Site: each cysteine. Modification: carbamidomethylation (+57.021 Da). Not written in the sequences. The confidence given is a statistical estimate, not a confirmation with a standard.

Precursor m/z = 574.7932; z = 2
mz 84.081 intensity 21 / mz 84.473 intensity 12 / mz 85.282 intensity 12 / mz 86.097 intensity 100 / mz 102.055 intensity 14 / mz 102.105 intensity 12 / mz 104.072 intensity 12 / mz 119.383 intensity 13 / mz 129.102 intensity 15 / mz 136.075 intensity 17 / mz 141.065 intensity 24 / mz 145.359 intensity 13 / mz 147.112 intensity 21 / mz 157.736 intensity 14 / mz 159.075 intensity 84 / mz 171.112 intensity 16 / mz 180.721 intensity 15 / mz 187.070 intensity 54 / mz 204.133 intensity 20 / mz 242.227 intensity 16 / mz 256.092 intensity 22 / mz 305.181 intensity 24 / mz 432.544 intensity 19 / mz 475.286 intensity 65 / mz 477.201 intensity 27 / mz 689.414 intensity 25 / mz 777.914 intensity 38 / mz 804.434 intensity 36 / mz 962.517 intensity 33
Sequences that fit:
- GESADTLGLTGK (confidence 99%)
PTMs: none
Formula: C47H81N13O20
Precursor mass error: -0.2 ppm
Explained intensity: 69%
Backbone bonds with an ion: 7 of 11
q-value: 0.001
Observed mass: 1147.572 Da
Fragment assignments:
ion	m/z
imm(K-NH3)	84.081
imm(L/I)	86.097
imm(E)	102.055
y1-H2O	129.102
y1	147.112
a2	159.075
int(LG)	171.112
b2	187.070
y2	204.133
b3-H2O	256.092
y3	305.181
y5	475.286
y7	689.414
y8	804.434
y10	962.517

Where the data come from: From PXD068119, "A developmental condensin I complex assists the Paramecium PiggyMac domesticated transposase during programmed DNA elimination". The analysed material came from Paramecium tetraurelia. The proteins had been digested by trypsin. For these measurements the instrument was timsTOF Pro 2.